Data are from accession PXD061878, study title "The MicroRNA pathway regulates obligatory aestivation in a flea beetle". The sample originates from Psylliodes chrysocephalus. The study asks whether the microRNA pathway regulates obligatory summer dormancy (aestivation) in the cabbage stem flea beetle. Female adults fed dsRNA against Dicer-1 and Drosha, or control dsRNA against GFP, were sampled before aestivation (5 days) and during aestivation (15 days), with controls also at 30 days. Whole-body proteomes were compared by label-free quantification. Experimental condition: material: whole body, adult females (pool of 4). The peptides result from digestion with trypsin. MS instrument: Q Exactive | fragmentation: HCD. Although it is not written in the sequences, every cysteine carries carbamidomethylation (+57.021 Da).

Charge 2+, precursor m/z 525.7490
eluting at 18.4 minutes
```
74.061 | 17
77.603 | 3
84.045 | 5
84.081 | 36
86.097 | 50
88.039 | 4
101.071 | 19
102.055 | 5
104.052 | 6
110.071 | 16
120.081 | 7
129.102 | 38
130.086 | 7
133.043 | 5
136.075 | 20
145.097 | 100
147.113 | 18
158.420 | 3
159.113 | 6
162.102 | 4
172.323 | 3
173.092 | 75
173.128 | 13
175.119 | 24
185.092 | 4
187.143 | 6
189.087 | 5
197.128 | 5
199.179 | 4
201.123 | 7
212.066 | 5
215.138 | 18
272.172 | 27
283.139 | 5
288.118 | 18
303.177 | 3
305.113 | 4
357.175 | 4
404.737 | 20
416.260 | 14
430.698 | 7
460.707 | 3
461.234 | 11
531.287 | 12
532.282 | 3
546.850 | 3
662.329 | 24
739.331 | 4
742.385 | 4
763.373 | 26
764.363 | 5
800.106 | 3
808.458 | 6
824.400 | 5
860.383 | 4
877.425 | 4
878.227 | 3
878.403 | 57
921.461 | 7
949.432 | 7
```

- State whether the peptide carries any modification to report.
  No.

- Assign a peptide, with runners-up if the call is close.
  TADTMDIQR
Confidence: 99%

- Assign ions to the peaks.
  175.12 [y1], 303.18 [y2], 416.26 [y3], 531.29 [y4], 662.33 [y5], 763.37 [y6], 878.40 [y7], 949.43 [y8], 173.09 [b2], 288.12 [b3], 860.38 [y7-H2O], 430.70 [y7-H2O 2+], 74.06 [a1], 145.10 [a2], 357.18 [int. DIQ], 84.05 [Imm-Q-NH3], 86.10 [Imm-L/I], 88.04 [Imm-D], 101.07 [Imm-Q], 104.05 [Imm-M]

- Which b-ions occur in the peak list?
  b2 and b3.

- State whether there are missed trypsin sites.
  No site was missed.